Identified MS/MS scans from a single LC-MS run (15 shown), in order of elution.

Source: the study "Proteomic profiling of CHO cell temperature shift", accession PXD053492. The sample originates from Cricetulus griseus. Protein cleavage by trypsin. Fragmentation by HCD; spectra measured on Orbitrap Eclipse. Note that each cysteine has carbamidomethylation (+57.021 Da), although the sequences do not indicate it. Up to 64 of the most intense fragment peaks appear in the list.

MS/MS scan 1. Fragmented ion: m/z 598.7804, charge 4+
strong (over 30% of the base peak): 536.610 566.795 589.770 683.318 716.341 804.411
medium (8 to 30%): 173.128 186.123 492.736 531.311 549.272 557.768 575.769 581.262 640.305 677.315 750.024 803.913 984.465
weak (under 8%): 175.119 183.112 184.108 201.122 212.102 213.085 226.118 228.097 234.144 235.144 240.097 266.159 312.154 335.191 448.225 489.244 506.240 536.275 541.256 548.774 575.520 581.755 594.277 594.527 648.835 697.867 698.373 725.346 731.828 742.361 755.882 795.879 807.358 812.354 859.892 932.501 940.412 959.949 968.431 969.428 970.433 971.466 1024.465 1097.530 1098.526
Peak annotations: [(716.341, "y19+++"), (683.318, "y18+++"), (531.311, "y5"), (750.024, "y20+++"), (640.305, "y17+++"), (266.159, "y5++"), (731.828, "y13++"), (228.097, "b3-H2O"), (1024.465, "y18++"), (795.879, "y14++"), (959.949, "y17++"), (335.191, "y3"), (594.277, "p-H2O++++"), (594.527, "p-NH3++++"), (234.144, "y2")]
Proposed sequence: GSTVEAEQKEDRSEDAEPVTSK, 90%

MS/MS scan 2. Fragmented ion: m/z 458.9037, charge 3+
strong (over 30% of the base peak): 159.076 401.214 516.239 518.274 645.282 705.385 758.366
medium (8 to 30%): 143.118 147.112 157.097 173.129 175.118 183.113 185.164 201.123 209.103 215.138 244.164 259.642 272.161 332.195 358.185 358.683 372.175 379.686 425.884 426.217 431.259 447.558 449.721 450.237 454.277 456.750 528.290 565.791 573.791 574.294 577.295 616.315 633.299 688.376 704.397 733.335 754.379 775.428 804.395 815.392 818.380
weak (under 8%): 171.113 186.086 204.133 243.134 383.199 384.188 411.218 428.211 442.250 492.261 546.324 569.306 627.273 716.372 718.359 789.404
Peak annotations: [(201.123, "a2"), (456.750, "y9++"), (147.112, "y1"), (704.397, "y7"), (775.428, "y8"), (332.195, "y3"), (574.294, "y11++ M+1"), (577.295, "b11-H2O++"), (573.791, "y11++"), (492.261, "y10++"), (204.133, "y2"), (546.324, "y5")]
Proposed sequence: EVYAHAGTTLQGK, 90%
Likely interfering peptide: TGLEDPER, 2+, precursor 458.72. Ions: b2 159.076, y1 175.118, b3 272.161, y3 401.214, y4 516.239, y5 645.282, y6 758.366, y7 815.392

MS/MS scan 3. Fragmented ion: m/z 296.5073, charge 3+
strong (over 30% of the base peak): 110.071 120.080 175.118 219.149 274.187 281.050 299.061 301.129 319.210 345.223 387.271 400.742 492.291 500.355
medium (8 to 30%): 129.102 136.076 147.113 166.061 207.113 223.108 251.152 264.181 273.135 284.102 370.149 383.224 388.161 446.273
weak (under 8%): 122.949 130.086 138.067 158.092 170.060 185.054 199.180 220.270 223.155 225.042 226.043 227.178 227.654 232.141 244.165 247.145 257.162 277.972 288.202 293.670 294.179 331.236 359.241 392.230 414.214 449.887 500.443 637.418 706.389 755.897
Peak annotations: [(500.355, "y4"), (319.210, "y5++"), (175.118, "y1"), (110.071, "H immonium"), (274.187, "y2"), (387.271, "y3"), (400.742, "y6++"), (136.076, "Y immonium"), (388.161, "b3"), (223.108, "a2"), (370.149, "b3-H2O"), (257.162, "y2-NH3"), (637.418, "y5"), (414.214, "YHL internal"), (158.092, "y1-NH3"), (392.230, "y6-NH3++")]
Proposed sequence: SYHLLVR, 99%

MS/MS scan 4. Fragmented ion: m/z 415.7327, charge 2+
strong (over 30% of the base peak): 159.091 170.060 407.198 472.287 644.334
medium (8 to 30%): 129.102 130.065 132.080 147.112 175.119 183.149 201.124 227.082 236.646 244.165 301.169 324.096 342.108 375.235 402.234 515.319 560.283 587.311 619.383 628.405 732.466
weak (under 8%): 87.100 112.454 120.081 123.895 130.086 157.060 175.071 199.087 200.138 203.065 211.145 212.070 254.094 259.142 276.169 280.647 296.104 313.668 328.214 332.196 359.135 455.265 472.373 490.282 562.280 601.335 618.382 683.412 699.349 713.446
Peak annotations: [(129.102, "y1-H2O"), (147.112, "y1"), (587.311, "b6"), (244.165, "y2"), (628.405, "y6"), (515.319, "y5"), (402.234, "y4"), (175.071, "a2"), (130.086, "y1-NH3"), (203.065, "b2")]
Proposed sequence: SDLISAPK, 90%
Likely interfering peptide: WGDPVTR, 2+, precursor 415.71. Ions: y1 175.119, b3 359.135, y3 375.235, y4 472.287, y6 644.334

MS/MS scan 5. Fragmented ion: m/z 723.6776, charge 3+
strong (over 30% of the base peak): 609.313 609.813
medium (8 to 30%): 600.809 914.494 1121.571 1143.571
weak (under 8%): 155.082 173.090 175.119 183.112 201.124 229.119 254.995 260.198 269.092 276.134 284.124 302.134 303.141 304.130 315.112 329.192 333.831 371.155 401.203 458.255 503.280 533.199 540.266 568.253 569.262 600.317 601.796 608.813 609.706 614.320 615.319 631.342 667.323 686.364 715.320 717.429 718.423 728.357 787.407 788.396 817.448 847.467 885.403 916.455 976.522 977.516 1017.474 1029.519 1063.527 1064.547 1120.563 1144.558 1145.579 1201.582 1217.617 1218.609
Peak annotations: [(1201.582, "y12"), (155.082, "b2-H2O"), (175.119, "y1"), (615.319, "y6"), (284.124, "b3-H2O"), (916.455, "y9"), (302.134, "b3"), (401.203, "b4"), (787.407, "y8"), (715.320, "b7"), (686.364, "y7"), (329.192, "y3"), (173.090, "b2")]
Proposed sequence: ATEVPGCPGVPSTETAGQTGPR, 90%

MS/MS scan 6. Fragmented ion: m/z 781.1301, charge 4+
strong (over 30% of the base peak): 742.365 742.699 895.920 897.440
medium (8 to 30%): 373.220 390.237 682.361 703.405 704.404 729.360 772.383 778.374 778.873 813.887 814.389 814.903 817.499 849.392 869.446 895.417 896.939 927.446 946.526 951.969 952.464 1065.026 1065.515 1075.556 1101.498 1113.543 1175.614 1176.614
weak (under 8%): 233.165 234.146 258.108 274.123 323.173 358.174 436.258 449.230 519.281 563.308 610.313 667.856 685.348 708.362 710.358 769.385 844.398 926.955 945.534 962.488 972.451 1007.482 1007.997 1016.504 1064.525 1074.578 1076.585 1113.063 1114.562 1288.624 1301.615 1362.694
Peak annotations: [(897.440, "b8"), (895.920, "y16++ M+1"), (742.365, "y20+++"), (373.220, "y3"), (814.389, "y15++ M+1"), (895.417, "y16++"), (952.464, "y17++ M+1"), (813.887, "y15++"), (778.873, "y14++ M+1"), (778.374, "y14++"), (951.969, "y17++"), (682.361, "b6"), (685.348, "y12++"), (1064.525, "y19++"), (323.173, "QPP internal"), (769.385, "b7"), (610.313, "b11++"), (1113.063, "y20++"), (563.308, "y10++"), (436.258, "PPQL internal"), (1007.482, "y18-NH3++"), (449.230, "b8++"), (258.108, "AAD internal")]
Proposed sequence: IRGPEESQPPQLYAADEDELPAARDPTR, 90%

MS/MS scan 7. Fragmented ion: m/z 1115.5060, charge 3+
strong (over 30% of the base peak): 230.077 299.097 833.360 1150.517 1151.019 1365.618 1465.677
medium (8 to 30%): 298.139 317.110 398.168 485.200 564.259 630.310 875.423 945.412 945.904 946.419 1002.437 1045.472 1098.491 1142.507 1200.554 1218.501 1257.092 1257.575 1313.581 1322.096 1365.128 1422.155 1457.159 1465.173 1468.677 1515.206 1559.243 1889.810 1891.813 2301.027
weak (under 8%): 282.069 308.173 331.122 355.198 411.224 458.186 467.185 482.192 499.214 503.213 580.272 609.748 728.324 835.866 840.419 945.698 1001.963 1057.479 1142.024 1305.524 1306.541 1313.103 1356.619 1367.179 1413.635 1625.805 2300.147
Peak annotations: [(1151.019, "y21++ M+1"), (299.097, "b3-H2O"), (833.360, "y8"), (1150.517, "y21++"), (230.077, "b2"), (398.168, "b4-H2O"), (1365.128, "y25++"), (317.110, "b3"), (1465.173, "y27++"), (1889.810, "y17"), (946.419, "b9"), (1218.501, "y11"), (945.412, "y17++"), (1045.472, "b10"), (1257.092, "y23++"), (485.200, "b5-H2O"), (564.259, "y5"), (298.139, "PAE internal"), (331.122, "SEN internal"), (1057.479, "y19-H2O++"), (1356.619, "y25-NH3++"), (1305.524, "y12"), (1142.024, "y21-NH3++"), (609.748, "y11++"), (411.224, "PAEL internal"), (1001.963, "y18++"), (503.213, "b5"), (355.198, "PEK internal"), (1313.103, "y24-NH3++")]
Proposed sequence: NDSVSLSENVPAELPEKTESPCQPGDTDKNS, 90%

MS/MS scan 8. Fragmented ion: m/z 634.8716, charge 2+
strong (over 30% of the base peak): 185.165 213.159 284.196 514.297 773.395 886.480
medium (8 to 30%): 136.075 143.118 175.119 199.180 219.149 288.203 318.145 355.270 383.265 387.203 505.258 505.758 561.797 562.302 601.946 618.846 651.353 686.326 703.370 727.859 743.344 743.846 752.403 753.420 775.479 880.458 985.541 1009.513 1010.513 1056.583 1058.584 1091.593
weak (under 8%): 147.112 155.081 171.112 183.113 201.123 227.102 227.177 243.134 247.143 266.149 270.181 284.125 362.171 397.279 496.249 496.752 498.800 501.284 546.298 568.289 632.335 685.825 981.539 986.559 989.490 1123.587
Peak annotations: [(773.395, "y7"), (185.165, "a2"), (284.196, "b3"), (886.480, "y8"), (213.159, "b2"), (383.265, "b4"), (1056.583, "y10"), (288.203, "y2"), (175.119, "y1"), (387.203, "y7++"), (985.541, "y9"), (355.270, "a4"), (143.118, "VA-CO internal"), (981.539, "b10"), (171.112, "VA internal"), (284.125, "PEG internal"), (227.102, "PE internal"), (270.181, "VAV internal")]
Proposed sequence: LVAVIPEGAMLR, 99%

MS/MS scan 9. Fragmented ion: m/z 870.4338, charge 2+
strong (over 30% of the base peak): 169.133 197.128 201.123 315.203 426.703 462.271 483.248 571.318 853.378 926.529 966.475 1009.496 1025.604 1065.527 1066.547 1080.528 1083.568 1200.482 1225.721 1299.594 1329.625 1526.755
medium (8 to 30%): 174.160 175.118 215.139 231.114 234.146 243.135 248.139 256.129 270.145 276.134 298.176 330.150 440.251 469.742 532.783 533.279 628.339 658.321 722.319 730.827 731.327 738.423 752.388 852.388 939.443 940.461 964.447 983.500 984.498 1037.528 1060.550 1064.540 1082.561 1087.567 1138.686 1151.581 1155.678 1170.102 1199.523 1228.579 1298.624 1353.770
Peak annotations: [(1009.496, "y9"), (1080.528, "y10"), (1298.624, "y12"), (1151.581, "y11"), (1087.567, "y11-CH4SO"), (234.146, "y2")]
Proposed sequence: LAEQFAAGEIITDM(+15.99)SK, 90%
Likely interfering peptide: QFASLEHGIVPVTSDCQYLFPAK, 3+, precursor 869.76. Ions: b2 276.134, y3 315.203, y4 462.271, y6 738.423, b9 983.500, b10 1082.561, y10 1228.579, y11 1329.625

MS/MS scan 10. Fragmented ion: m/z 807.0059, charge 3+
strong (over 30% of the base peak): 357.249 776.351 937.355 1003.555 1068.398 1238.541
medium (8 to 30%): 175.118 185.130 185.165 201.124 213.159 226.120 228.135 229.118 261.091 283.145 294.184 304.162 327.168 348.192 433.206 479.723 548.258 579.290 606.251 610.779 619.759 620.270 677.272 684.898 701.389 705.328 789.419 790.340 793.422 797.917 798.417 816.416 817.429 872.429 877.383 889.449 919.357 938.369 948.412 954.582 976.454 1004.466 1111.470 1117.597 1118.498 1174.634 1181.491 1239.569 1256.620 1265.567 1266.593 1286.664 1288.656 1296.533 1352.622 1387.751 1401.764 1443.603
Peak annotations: [(1068.398, "y8"), (937.355, "y7"), (1238.541, "b11"), (677.272, "y5"), (175.118, "y1"), (976.454, "b9"), (1296.533, "y10"), (877.383, "b8"), (1181.491, "y9"), (790.340, "b7"), (433.206, "y3"), (479.723, "b9-H2O++"), (304.162, "y2"), (1443.603, "y11"), (919.357, "y7-H2O")]
Proposed sequence: CTDKGVESVFDIMEMEDEER, 99%

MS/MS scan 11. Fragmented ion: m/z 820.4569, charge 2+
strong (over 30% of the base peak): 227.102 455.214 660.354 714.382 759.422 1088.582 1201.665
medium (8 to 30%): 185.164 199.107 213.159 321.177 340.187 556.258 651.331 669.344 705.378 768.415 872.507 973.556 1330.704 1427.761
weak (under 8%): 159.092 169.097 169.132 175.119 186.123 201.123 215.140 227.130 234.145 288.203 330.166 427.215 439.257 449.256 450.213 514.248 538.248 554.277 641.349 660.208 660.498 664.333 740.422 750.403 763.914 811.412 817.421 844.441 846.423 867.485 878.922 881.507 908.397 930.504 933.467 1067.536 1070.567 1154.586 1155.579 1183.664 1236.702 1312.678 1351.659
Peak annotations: [(714.382, "y13++"), (660.354, "y6"), (227.102, "PE internal"), (759.422, "y7"), (1201.665, "y11"), (1088.582, "y10"), (455.214, "PELD internal"), (973.556, "y9"), (185.164, "a2"), (340.187, "PEL internal"), (199.107, "PE-CO internal"), (1427.761, "y13"), (705.378, "y13-H2O++"), (872.507, "y8"), (768.415, "b7"), (669.344, "PELDTI internal"), (1330.704, "y12"), (556.258, "PELDT internal"), (213.159, "b2"), (321.177, "y3"), (750.403, "b7-H2O"), (330.166, "LDT internal"), (234.145, "y2"), (215.140, "TI internal"), (427.215, "PLES internal"), (763.914, "y14++"), (881.507, "b8"), (450.213, "y4"), (439.257, "b4"), (740.422, "a7"), (1070.567, "y10-H2O"), (1183.664, "y11-H2O"), (514.248, "PLESS internal")]
Proposed sequence: LVPELDTIVPLESSK, 99%

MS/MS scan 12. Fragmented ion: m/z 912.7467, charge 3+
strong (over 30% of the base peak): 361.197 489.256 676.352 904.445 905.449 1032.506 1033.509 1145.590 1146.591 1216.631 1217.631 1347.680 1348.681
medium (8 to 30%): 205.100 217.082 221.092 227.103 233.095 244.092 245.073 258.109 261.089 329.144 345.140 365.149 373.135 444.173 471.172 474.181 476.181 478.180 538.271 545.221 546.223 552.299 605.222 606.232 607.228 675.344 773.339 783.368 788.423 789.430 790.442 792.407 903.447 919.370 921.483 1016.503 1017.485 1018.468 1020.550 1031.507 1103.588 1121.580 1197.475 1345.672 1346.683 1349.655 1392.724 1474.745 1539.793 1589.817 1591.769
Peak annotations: [(904.445, "b9-NH3"), (261.089, "y2-H2O"), (1103.588, "b11-H2O"), (1197.475, "y10"), (1020.550, "b10"), (552.299, "b11-H2O++"), (1121.580, "b11"), (546.223, "y5-H2O"), (921.483, "b9"), (221.092, "b2"), (1539.793, "b15"), (1392.724, "b14"), (538.271, "b5")]
Proposed sequence: YGAFVKPSAVTVGDFPEEDYGLDEM, 90%

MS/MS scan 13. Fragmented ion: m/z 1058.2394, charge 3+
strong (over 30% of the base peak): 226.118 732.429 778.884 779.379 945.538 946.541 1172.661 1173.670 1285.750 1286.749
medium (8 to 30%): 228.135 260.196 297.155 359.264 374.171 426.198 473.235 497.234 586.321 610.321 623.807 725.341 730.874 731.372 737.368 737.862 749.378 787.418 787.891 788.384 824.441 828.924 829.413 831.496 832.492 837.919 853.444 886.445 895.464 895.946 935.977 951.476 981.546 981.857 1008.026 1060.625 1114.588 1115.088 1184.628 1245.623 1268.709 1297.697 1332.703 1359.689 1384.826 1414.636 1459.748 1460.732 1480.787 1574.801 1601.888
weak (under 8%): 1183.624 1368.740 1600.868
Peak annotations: [(732.429, "y6"), (1173.670, "y10 M+1"), (1286.749, "y11 M+1"), (1172.661, "y10"), (1285.750, "y11"), (946.541, "y8 M+1"), (945.538, "y8"), (473.235, "VPFE internal"), (886.445, "b16-NH3++"), (297.155, "PQA internal"), (260.196, "y2"), (832.492, "y7 M+1"), (426.198, "PQAE internal"), (831.496, "y7"), (1115.088, "b20++ M+1"), (374.171, "PFE internal"), (1459.748, "b13"), (1268.709, "y11-NH3"), (586.321, "PFEVI internal"), (610.321, "PQAEAL internal"), (824.441, "b8"), (935.977, "b17-NH3++"), (1384.826, "y12"), (1114.588, "b20++"), (497.234, "PQAEA internal"), (359.264, "y3"), (1600.868, "y14")]
Proposed sequence: TLPQAEALDKTYQIDTVINLNVPFEVIK, 90%

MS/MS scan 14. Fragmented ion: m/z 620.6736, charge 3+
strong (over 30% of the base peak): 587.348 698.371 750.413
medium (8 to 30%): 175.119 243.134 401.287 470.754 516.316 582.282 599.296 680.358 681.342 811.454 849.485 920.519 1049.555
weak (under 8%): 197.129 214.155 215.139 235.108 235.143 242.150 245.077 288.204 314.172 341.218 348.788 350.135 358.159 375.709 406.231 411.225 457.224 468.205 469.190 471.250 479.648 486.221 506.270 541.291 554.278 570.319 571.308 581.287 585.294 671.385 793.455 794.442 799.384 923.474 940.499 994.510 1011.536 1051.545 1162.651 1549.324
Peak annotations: [(750.413, "y6"), (587.348, "y5"), (698.371, "b6"), (849.485, "y7"), (920.519, "y8"), (516.316, "y4"), (243.134, "LE internal"), (1049.555, "y9"), (401.287, "y3"), (599.296, "b5"), (811.454, "b7"), (681.342, "b6-NH3"), (680.358, "b6-H2O"), (582.282, "b5-NH3"), (175.119, "y1"), (570.319, "y5-NH3"), (469.190, "b4-NH3"), (571.308, "a5"), (940.499, "b8"), (1011.536, "b9"), (314.172, "IEA internal"), (486.221, "b4"), (923.474, "b8-NH3"), (468.205, "b4-H2O"), (793.455, "b7-H2O"), (214.155, "a2"), (1162.651, "y10"), (375.709, "y6++"), (215.139, "LE-CO internal"), (358.159, "LED internal"), (794.442, "b7-NH3"), (581.287, "b5-H2O"), (994.510, "b9-NH3"), (245.077, "ED internal"), (350.135, "YAD internal"), (235.108, "YA internal"), (288.204, "y2"), (242.150, "b2")]
Proposed sequence: QLEDLVIEAVYADILR, 99%

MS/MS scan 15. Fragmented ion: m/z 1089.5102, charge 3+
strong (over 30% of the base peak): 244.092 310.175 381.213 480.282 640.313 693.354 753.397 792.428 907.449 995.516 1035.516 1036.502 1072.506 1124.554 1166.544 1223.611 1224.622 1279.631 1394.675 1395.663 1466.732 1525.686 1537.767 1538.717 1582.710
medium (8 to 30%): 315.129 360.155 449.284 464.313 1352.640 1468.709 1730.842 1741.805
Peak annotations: [(1166.544, "b10"), (1124.554, "y9"), (1035.516, "b9"), (640.313, "y5"), (753.397, "y6"), (1466.732, "y12"), (1279.631, "b11"), (381.213, "y3"), (1394.675, "b12"), (1537.767, "y13"), (995.516, "y8"), (792.428, "b7"), (693.354, "b6"), (907.449, "b8"), (1224.622, "y10 M+1"), (310.175, "y2"), (1525.686, "b13"), (244.092, "DQ internal"), (1223.611, "y10"), (1582.710, "b14"), (480.282, "y4"), (449.284, "b4"), (360.155, "MLD internal"), (315.129, "ADQ internal")]
Proposed sequence: HVVLDEVDQMLDMGFADQVEEILCVAYK, 99%